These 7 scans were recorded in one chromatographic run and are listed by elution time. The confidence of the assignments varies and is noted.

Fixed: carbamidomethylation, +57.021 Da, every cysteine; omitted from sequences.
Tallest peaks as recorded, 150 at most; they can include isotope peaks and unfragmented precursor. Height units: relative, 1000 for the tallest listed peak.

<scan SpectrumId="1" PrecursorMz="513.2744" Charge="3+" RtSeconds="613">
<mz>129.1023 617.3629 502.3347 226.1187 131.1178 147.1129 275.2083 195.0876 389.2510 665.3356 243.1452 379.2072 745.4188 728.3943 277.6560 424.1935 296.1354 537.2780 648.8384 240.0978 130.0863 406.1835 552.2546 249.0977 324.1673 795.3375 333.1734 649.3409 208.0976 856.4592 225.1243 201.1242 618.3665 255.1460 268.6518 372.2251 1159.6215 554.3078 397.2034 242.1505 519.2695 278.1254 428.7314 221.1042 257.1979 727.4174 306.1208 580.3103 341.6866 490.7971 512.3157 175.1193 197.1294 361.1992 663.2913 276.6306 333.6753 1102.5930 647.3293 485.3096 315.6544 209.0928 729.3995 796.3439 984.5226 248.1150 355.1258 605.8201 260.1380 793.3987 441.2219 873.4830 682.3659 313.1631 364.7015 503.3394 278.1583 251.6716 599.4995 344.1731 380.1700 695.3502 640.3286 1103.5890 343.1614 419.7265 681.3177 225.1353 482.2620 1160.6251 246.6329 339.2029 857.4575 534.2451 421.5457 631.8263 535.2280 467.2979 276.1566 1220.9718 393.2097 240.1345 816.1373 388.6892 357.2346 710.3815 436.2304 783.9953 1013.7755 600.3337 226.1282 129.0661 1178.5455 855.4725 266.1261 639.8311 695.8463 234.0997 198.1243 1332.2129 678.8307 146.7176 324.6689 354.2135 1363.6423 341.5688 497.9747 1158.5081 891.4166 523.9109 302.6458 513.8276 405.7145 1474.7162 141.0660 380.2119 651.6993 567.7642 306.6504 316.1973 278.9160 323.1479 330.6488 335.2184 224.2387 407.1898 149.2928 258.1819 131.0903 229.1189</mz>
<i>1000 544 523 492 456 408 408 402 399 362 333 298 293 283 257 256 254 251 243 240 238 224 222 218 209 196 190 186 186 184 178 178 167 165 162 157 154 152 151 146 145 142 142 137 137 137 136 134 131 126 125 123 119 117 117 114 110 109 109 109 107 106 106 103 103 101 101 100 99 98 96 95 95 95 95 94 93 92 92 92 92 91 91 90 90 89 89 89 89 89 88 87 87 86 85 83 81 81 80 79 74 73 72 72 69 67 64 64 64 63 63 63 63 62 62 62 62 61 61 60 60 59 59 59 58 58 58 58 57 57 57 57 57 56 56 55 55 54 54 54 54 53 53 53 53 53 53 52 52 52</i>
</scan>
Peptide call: LQHGTQQQDLNKK
Assignment confidence: confident
Competing matches: none close
Chemical formula: C64H108N22O22; Observed mass: 1536.801 Da; Stretches of unproven order: L1-Q2
Peak assignments:
147.1129  y1 +K
275.2083  y2 +K
389.2510  y3 +N
502.3347  y4 +L
251.6716  y4^2+
617.3629  y5 +D
745.4188  y6 +Q
873.4830  y7 +Q
1102.5930  y9 +TQ
1159.6215  y10 +G
580.3103  y10^2+
648.8384  y11^2+ +H
242.1505  b2 +LQ
379.2072  b3 +H
436.2304  b4 +G
537.2780  b5 +T
665.3356  b6 +Q
333.1734  b6^2+
793.3987  b7 +Q
397.2034  b7^2+
129.1023  y1-H2O
130.0863  y1-NH3
257.1979  y2-H2O
258.1819  y2-NH3
372.2251  y3-NH3
485.3096  y4-NH3
600.3337  y5-NH3
727.4174  y6-H2O
728.3943  y6-NH3
364.7015  y6-NH3^2+
855.4725  y7-H2O
856.4592  y7-NH3
428.7314  y7-NH3^2+
984.5226  y8-NH3
639.8311  y11-H2O^2+
640.3286  y11-NH3^2+
225.1243  b2-NH3
361.1992  b3-H2O
519.2695  b5-H2O
260.1380  b5-H2O^2+
647.3293  b6-H2O
324.1673  b6-H2O^2+
388.6892  b7-NH3^2+
195.0876  int HG
201.1242  int DL-CO
229.1189  int DL
243.1452  int NK
266.1261  int QH
278.1254  int HGT-H2O
296.1354  int HGT
323.1479  int QHG
343.1614  int DLN
424.1935  int QHGT
131.0903  y1-NH3 isotope
226.1282  b2-NH3 isotope
324.6689  b6-H2O^2+ isotope
333.6753  b6^2+ isotope
380.2119  b3 isotope
503.3394  y4 isotope
618.3665  y5 isotope
649.3409  y11^2+ isotope
729.3995  y6-NH3 isotope
857.4575  y7-NH3 isotope
1103.5890  y9 isotope
1160.6251  y10 isotope

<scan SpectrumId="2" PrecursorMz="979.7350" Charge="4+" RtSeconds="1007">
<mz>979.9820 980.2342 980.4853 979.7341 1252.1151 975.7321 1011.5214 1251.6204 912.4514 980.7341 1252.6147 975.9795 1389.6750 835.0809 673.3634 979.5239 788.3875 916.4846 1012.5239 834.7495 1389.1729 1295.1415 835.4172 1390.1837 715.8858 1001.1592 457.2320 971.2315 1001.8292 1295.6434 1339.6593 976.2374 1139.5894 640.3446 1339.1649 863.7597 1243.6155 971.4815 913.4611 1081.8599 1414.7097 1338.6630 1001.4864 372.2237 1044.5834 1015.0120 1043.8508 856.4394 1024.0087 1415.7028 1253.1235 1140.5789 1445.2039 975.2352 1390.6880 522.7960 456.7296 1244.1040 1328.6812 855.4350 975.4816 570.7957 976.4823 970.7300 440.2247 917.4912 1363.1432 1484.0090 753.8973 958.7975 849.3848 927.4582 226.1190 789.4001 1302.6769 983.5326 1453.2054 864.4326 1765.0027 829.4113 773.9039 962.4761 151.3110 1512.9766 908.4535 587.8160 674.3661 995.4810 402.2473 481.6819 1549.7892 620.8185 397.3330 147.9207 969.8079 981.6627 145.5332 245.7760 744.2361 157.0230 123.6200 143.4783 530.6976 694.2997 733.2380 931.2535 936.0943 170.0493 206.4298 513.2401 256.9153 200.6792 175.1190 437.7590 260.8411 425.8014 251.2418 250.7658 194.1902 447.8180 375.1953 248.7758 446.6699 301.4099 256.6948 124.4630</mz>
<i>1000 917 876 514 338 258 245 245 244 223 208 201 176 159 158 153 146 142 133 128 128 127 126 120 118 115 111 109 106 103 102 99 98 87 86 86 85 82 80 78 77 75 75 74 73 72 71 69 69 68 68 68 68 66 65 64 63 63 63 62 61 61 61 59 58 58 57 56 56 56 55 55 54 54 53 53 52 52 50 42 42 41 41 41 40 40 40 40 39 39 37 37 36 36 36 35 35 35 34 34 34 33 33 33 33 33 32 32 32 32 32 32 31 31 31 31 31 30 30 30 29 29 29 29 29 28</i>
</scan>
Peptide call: RGPEVTSQGVQTSSPACKQEKDDKEEKKDAAEQVR
Assignment confidence: confident
Competing matches: none close
Chemical formula: C159H267N51O62S; Observed mass: 3914.911 Da; Stretches of unproven order: R1-E4, V5-T6, S7-Q8, P15-D23, A30-E32, Q33-V34
Peak assignments:
175.1190  y1 +R
402.2473  y3 +QV
673.3634  y6 +AAE
788.3875  y7 +D
916.4846  y8 +K
1044.5834  y9 +K
522.7960  y9^2+
1302.6769  y11 +EE
715.8858  y12^2+ +K
1251.6204  y21^2+
834.7495  y21^3+
1295.1415  y22^2+ +S
863.7597  y22^3+
1338.6630  y23^2+ +S
1389.1729  y24^2+ +T
1453.2054  y25^2+ +Q
440.2247  b4
640.3446  b6 +VT
855.4350  b8 +SQ
912.4514  b9 +G
456.7296  b9^2+
1011.5214  b10 +V
1139.5894  b11 +Q
620.8185  b12^2+ +T
1414.7097  b14 +SS
1081.8599  b29^3+
1015.0120  y17-NH3^2+
927.4582  b18-NH3^2+
1363.1432  b25-H2O^2+
983.5326  a10
975.2352  p-H2O^4+
975.4816  p-NH3^4+
979.7341  p^4+
372.2237  int KKD
674.3661  y6 isotope
835.0809  y21^3+ isotope
835.4172  y21^3+ 2nd isotope
913.4611  b9 isotope
917.4912  y8 isotope
975.7321  p-NH3^4+ isotope
975.9795  p-NH3^4+ 2nd isotope
976.2374  p-NH3^4+ 3rd isotope
979.9820  p^4+ isotope
980.2342  p^4+ 2nd isotope
980.4853  p^4+ 3rd isotope
1012.5239  b10 isotope
1252.1151  y21^2+ isotope
1252.6147  y21^2+ 2nd isotope
1253.1235  y21^2+ 3rd isotope
1295.6434  y22^2+ isotope
1339.1649  y23^2+ isotope
1339.6593  y23^2+ 2nd isotope
1389.6750  y24^2+ isotope
1390.1837  y24^2+ 2nd isotope
1390.6880  y24^2+ 3rd isotope
1415.7028  b14 isotope

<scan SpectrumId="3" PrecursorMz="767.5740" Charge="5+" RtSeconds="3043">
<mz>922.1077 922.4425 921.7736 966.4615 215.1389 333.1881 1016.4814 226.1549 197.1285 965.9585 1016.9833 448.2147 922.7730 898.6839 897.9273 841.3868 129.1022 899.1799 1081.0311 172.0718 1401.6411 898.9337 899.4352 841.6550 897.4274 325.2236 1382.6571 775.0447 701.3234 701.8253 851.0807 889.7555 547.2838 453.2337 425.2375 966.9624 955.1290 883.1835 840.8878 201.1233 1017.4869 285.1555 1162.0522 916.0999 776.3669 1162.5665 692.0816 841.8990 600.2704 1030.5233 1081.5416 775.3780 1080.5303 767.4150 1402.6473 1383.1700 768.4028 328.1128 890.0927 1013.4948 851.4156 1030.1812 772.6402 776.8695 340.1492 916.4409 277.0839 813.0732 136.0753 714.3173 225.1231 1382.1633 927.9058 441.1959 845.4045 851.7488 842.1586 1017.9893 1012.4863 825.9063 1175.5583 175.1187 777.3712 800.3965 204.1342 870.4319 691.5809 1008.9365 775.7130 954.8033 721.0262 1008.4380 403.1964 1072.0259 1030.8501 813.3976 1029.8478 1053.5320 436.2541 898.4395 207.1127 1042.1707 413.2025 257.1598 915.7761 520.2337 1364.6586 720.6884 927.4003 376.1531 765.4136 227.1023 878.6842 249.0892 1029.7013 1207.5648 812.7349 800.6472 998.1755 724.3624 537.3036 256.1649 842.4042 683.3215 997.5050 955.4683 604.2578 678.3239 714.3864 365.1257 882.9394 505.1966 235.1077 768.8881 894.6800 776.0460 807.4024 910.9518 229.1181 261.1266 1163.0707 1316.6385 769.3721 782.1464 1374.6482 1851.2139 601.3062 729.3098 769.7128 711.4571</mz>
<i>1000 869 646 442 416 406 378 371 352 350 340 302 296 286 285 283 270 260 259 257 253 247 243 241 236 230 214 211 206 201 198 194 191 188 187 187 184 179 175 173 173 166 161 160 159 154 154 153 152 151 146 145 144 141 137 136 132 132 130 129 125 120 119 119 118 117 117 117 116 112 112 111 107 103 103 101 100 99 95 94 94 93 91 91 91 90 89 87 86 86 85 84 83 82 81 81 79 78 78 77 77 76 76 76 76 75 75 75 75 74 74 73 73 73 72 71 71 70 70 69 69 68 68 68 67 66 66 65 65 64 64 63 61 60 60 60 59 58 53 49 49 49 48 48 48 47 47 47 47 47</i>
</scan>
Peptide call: ELDIM[Oxidation]EPKVPDDIYKTHLENNRFGGSGSQVDSAR
Assignment confidence: confident
Competing matches: none close
Chemical formula: C163H257N47O58S; Observed mass: 3832.834 Da; Stretches of unproven order: E1-E6, P7-K8, P10-D11, N20-Q29, S32-A33
Peak assignments:
175.1187  y1 +R
333.1881  y3 +SA
448.2147  y4 +D
547.2838  y5 +V
776.3669  y15^2+
840.8878  y16^2+ +E
897.4274  y17^2+ +L
965.9585  y18^2+ +H
1016.4814  y19^2+ +T
1080.5303  y20^2+ +K
720.6884  y20^3+
1162.0522  y21^2+ +Y
775.0447  y21^3+
812.7349  y22^3+ +I
851.0807  y23^3+ +D
1382.1633  y25^2+ +PD
921.7736  y25^3+
954.8033  y26^3+ +V
1029.8478  y28^3+ +PK
1072.0259  y20-NH3^2+
225.1231  b2-H2O
340.1492  b3-H2O
453.2337  b4-H2O
600.2704  b5-H2O
683.3215  b6-CH4SO
729.3098  b6-H2O
1053.5320  b9-H2O
1012.4863  b17-NH3^2+
215.1389  a2
325.2236  int PKV
328.1128  int PDD
376.1531  int DIM[Oxidation]
441.1959  int PDDI
505.1966  int DIM[Oxidation]E
537.3036  int PKVPD
604.2578  int PDDIY
136.0753  imm Y
721.0262  y20^3+ isotope
775.3780  y21^3+ isotope
775.7130  y21^3+ 2nd isotope
776.0460  y21^3+ 3rd isotope
776.8695  y15^2+ isotope
777.3712  y15^2+ 2nd isotope
813.0732  y22^3+ isotope
841.3868  y16^2+ isotope
851.4156  y23^3+ isotope
851.7488  y23^3+ 2nd isotope
897.9273  y17^2+ isotope
922.1077  y25^3+ isotope
922.4425  y25^3+ 2nd isotope
922.7730  y25^3+ 3rd isotope
966.4615  y18^2+ isotope
966.9624  y18^2+ 2nd isotope
1016.9833  y19^2+ isotope
1017.4869  y19^2+ 2nd isotope
1017.9893  y19^2+ 3rd isotope
1030.1812  y28^3+ isotope
1030.5233  y28^3+ 2nd isotope
1030.8501  y28^3+ 3rd isotope
1081.0311  y20^2+ isotope
1081.5416  y20^2+ 2nd isotope
1382.6571  y25^2+ isotope
1383.1700  y25^2+ 2nd isotope

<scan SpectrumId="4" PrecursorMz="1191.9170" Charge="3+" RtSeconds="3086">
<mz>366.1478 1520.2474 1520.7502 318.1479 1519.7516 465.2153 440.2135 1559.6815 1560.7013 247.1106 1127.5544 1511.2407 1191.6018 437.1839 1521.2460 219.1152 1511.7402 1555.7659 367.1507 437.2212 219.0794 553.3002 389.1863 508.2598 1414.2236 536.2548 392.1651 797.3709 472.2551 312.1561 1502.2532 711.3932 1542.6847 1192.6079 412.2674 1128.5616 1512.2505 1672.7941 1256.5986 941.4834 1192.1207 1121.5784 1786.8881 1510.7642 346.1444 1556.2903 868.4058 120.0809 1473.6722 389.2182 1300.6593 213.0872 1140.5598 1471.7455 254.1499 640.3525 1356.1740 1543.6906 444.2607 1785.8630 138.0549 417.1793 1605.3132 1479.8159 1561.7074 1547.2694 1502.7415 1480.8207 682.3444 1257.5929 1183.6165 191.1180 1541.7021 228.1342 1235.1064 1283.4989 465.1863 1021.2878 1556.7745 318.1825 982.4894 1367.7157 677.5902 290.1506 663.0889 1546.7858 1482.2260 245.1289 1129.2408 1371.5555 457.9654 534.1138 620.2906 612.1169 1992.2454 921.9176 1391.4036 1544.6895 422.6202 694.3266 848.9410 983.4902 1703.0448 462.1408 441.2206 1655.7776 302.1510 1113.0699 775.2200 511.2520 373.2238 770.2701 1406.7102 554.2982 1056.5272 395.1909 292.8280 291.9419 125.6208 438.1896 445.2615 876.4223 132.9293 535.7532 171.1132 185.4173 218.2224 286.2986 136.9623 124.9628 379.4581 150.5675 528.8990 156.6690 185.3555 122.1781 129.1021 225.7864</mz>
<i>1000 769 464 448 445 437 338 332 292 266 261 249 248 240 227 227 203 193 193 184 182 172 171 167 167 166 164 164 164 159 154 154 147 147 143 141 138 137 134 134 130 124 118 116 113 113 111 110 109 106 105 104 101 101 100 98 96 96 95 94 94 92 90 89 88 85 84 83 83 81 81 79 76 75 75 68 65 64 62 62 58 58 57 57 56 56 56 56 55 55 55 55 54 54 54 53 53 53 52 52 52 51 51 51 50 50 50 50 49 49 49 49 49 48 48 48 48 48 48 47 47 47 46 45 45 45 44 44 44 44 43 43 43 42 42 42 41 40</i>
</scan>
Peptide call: FAM[Oxidation]VAPDVQIEDGKGTILISSEEGETEANNHKK
Assignment confidence: probable
Competing matches: none close
Chemical formula: C152H245N41O56S; Observed mass: 3572.729 Da; Stretches of unproven order: F1-A2, P6-D12, G13-I17, S20-E22, G24-E25, T26-E27, H31-K33
Peak assignments:
412.2674  y3 +HKK
640.3525  y5 +NN
711.3932  y6 +A
941.4834  y8 +TE
1127.5544  y10 +GE
1256.5986  y11 +E
1559.6815  y14 +SSE
1672.7941  y15 +I
1785.8630  y16 +L
1121.5784  y21^2+
1519.7516  y28^2+
219.1152  b2 +FA
366.1478  b3 +M[Oxidation]
465.2153  b4 +V
536.2548  b5 +A
129.1021  y1-H2O
620.2906  y11-NH3^2+
1541.7021  y14-H2O
1542.6847  y14-NH3
1655.7776  y15-NH3
1113.0699  y21-NH3^2+
1235.1064  y23-NH3^2+
1510.7642  y28-H2O^2+
1511.2407  y28-NH3^2+
1546.7858  y29-NH3^2+
302.1510  b3-CH4SO
472.2551  b5-CH4SO
191.1180  a2
437.2212  a4
508.2598  a5
312.1561  int PDV
318.1479  int AM[Oxidation]V
389.1863  int AM[Oxidation]VA
440.2135  int PDVQ
553.3002  int PDVQI
682.3444  int PDVQIE
120.0809  imm F
367.1507  b3 isotope
441.2206  int PDVQ isotope
554.2982  int PDVQI isotope
1128.5616  y10 isotope
1257.5929  y11 isotope
1511.7402  y28-NH3^2+ isotope
1512.2505  y28-NH3^2+ 2nd isotope
1520.2474  y28^2+ isotope
1520.7502  y28^2+ 2nd isotope
1521.2460  y28^2+ 3rd isotope
1543.6906  y14-NH3 isotope
1544.6895  y14-NH3 2nd isotope

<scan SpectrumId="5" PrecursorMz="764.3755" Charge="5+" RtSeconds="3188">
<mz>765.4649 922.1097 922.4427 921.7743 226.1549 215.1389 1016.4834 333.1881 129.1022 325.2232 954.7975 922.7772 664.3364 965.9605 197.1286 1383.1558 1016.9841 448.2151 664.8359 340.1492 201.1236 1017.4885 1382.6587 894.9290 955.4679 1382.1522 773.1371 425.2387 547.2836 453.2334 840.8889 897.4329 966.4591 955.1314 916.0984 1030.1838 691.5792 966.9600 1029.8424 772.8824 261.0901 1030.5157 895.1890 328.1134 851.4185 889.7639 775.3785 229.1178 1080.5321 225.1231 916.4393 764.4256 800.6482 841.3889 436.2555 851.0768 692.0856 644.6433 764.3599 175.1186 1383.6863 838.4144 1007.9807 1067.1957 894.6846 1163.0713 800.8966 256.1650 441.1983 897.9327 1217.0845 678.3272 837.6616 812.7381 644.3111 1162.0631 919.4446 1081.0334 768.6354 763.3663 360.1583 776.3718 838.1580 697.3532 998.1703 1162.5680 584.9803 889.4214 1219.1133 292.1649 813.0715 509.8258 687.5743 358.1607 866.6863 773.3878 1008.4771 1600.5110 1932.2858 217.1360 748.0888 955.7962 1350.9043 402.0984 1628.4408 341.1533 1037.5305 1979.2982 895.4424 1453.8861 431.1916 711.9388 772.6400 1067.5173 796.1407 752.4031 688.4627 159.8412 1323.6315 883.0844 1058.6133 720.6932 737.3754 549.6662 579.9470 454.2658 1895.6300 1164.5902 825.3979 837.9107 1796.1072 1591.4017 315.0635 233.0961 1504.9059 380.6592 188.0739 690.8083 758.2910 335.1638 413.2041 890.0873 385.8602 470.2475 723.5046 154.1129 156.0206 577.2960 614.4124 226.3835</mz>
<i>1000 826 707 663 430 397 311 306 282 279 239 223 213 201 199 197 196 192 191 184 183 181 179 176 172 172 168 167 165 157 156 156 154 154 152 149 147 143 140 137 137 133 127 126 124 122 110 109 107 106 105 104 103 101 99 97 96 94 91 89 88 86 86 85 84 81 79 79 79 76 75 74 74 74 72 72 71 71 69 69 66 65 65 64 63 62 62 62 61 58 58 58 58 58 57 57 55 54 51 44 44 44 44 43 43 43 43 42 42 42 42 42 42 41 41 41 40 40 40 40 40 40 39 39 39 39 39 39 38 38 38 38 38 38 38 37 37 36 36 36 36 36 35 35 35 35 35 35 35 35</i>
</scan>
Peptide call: ELDIMEPKVPDDIYKTHLENNRFGGSGSQVDSAR
Assignment confidence: confident
Competing matches: none close
Chemical formula: C163H257N47O57S; Observed mass: 3816.841 Da; Stretches of unproven order: E1-D3, I4-E6, P7-K8, R22-Q29, S32-A33
Peak assignments:
175.1186  y1 +R
333.1881  y3 +SA
448.2151  y4 +D
547.2836  y5 +V
1323.6315  y13
776.3718  y15^2+ +NN
840.8889  y16^2+ +E
897.4329  y17^2+ +L
965.9605  y18^2+ +H
644.3111  y18^3+
1016.4834  y19^2+ +T
1080.5321  y20^2+ +K
720.6932  y20^3+
1162.0631  y21^2+ +Y
812.7381  y22^3+ +I
851.0768  y23^3+ +D
889.4214  y24^3+ +D
1382.1522  y25^2+ +P
921.7743  y25^3+
954.7975  y26^3+ +V
1029.8424  y28^3+ +PK
358.1607  b3 +ELD
431.1916  y4-NH3
225.1231  b2-H2O
340.1492  b3-H2O
453.2334  b4-H2O
1037.5305  b9-H2O
215.1389  a2
197.1286  int VP
201.1236  int LD-CO
226.1549  int PK
229.1178  int LD
233.0961  int ME-CO
261.0901  int ME
292.1649  int YK
325.2232  int PKV
328.1134  int PDD
360.1583  int DIM
441.1983  int PDDI
454.2658  int EPKV
341.1533  b3-H2O isotope
644.6433  y18^3+ isotope
813.0715  y22^3+ isotope
841.3889  y16^2+ isotope
851.4185  y23^3+ isotope
889.7639  y24^3+ isotope
897.9327  y17^2+ isotope
922.1097  y25^3+ isotope
922.4427  y25^3+ 2nd isotope
922.7772  y25^3+ 3rd isotope
955.1314  y26^3+ isotope
955.4679  y26^3+ 2nd isotope
955.7962  y26^3+ 3rd isotope
966.4591  y18^2+ isotope
966.9600  y18^2+ 2nd isotope
1016.9841  y19^2+ isotope
1017.4885  y19^2+ 2nd isotope
1030.1838  y28^3+ isotope
1030.5157  y28^3+ 2nd isotope
1081.0334  y20^2+ isotope
1162.5680  y21^2+ isotope
1163.0713  y21^2+ 2nd isotope
1382.6587  y25^2+ isotope
1383.1558  y25^2+ 2nd isotope

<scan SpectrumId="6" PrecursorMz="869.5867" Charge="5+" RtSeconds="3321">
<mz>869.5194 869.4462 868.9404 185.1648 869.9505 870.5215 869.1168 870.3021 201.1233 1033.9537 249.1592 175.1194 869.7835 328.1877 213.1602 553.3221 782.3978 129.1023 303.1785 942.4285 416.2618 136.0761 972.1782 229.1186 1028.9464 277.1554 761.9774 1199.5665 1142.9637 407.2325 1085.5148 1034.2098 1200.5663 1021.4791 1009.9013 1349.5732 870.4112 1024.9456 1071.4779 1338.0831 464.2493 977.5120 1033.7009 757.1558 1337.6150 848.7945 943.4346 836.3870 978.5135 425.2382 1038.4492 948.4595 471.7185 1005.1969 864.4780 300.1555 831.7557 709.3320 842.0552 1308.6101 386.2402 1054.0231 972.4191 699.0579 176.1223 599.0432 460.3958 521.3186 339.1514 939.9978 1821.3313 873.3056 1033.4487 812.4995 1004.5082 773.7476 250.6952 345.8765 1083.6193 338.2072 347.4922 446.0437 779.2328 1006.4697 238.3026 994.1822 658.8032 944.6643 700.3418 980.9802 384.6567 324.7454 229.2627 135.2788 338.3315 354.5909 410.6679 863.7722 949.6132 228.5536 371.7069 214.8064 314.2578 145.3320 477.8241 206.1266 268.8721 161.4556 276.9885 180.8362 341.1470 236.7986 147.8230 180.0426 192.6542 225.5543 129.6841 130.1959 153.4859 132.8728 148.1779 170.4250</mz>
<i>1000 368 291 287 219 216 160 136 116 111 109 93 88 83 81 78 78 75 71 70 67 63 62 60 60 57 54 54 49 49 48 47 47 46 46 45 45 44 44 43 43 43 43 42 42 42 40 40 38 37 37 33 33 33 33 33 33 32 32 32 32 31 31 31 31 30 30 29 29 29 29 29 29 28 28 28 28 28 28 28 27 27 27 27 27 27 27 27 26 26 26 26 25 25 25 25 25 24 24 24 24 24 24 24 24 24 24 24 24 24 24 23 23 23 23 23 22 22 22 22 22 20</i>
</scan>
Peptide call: VIDLEN[Deamidated]NLFRENSTTEIAHQGLDCDEEEECNDHIQR
Assignment confidence: unlikely
Competing matches: VIDLENN[Deamidated]LFRENSTTEIAHQGLDCDEEEECNDHIQR - unlikely; VIDLENNLFREN[Deamidated]STTEIAHQGLDCDEEEECNDHIQR - unlikely; VIDLENNLFRENSTTEIAHQ[Deamidated]GLDCDEEEECNDHIQR - unlikely
Localization is not certain.
Observed mass: 4342.897 Da
Peak assignments for the first candidate:
175.1194  y1 +R
303.1785  y2 +Q
416.2618  y3 +I
553.3221  y4 +H
782.3978  y6 +ND
942.4285  y7 +C
471.7185  y7^2+
1071.4779  y8 +E
1009.9013  y16^2+
761.9774  y18^3+ +HQ
1349.5732  y22^2+
213.1602  b2 +VI
328.1877  b3 +D
1821.3313  y30-H2O^2+
185.1648  a2
176.1223  y1 isotope
943.4346  y7 isotope

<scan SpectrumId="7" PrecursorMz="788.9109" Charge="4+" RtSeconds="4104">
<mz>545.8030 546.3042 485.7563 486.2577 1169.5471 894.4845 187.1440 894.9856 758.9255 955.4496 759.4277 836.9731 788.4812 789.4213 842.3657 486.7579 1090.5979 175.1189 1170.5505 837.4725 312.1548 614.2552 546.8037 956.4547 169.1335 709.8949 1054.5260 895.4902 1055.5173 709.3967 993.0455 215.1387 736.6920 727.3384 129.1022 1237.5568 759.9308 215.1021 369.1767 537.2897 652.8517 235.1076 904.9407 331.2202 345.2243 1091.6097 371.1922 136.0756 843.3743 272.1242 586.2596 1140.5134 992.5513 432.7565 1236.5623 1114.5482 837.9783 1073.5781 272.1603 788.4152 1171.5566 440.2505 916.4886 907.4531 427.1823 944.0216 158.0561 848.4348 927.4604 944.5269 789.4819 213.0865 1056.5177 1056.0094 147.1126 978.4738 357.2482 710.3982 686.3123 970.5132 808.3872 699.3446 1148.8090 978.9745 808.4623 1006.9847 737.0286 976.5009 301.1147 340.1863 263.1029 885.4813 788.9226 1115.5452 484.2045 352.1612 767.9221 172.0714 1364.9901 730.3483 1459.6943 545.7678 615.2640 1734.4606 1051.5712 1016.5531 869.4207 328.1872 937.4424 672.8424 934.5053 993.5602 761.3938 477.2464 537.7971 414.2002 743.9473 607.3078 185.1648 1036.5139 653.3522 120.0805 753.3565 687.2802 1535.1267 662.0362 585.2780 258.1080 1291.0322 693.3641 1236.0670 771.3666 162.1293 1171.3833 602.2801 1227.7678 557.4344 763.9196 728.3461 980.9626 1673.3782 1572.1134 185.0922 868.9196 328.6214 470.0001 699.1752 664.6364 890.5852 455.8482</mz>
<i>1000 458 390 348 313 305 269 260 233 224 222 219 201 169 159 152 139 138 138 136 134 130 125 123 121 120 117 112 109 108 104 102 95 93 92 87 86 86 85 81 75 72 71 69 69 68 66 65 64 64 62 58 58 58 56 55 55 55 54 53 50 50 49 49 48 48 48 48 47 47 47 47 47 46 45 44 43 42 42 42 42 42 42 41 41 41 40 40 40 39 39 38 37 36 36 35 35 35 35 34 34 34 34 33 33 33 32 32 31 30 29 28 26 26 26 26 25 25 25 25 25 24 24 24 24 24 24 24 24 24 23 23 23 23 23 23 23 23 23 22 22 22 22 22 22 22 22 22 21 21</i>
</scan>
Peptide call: DFVDHIDLVDPVDGVVLVDPEYLKERR
Assignment confidence: confident
Competing matches: none close
Chemical formula: C142H222N36O45; Observed mass: 3151.614 Da; Stretches of unproven order: D1-F2, V3-H5, V18-D19, P20-E21, Y22-E25
Peak assignments:
175.1189  y1 +R
331.2202  y2 +R
432.7565  y6^2+
1090.5979  y8 +PE
545.8030  y8^2+
652.8517  y10^2+ +VD
709.3967  y11^2+ +L
758.9255  y12^2+ +V
808.4623  y13^2+ +V
836.9731  y14^2+ +G
894.4845  y15^2+ +D
944.0216  y16^2+ +V
992.5513  y17^2+ +P
662.0362  y17^3+
263.1029  b2 +DF
614.2552  b5 +VDH
727.3384  b6 +I
842.3657  b7 +D
955.4496  b8 +L
1054.5260  b9 +V
1169.5471  b10 +D
585.2780  b10^2+
1073.5781  y8-NH3
537.2897  y8-NH3^2+
885.4813  y15-H2O^2+
937.4424  b8-H2O
1036.5139  b9-H2O
235.1076  a2
586.2596  a5
699.3446  a6
927.4604  a8
185.0922  int DP-CO
213.0865  int DP
215.1021  int VD
272.1242  int VDG
312.1548  int VDP
328.1872  int DLV
352.1612  int VDH
369.1767  int PVDG
371.1922  int VDGV
427.1823  int DPVD
120.0805  imm F
136.0756  imm Y
546.3042  y8^2+ isotope
546.8037  y8^2+ 2nd isotope
615.2640  b5 isotope
653.3522  y10^2+ isotope
709.8949  y11^2+ isotope
710.3982  y11^2+ 2nd isotope
728.3461  b6 isotope
759.4277  y12^2+ isotope
759.9308  y12^2+ 2nd isotope
837.4725  y14^2+ isotope
837.9783  y14^2+ 2nd isotope
843.3743  b7 isotope
894.9856  y15^2+ isotope
895.4902  y15^2+ 2nd isotope
944.5269  y16^2+ isotope
956.4547  b8 isotope
993.0455  y17^2+ isotope
1091.6097  y8 isotope
1170.5505  b10 isotope
1171.5566  b10 2nd isotope

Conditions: This one is from Homo sapiens. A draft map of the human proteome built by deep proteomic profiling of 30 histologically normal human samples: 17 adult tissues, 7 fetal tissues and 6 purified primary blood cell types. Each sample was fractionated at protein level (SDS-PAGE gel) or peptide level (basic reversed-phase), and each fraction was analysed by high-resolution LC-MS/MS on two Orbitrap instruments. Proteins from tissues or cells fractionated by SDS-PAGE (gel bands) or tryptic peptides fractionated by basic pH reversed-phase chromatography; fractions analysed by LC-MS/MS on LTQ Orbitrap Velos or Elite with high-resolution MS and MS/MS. The proteins were cleaved with trypsin. For these spectra the fragmentation method was HCD.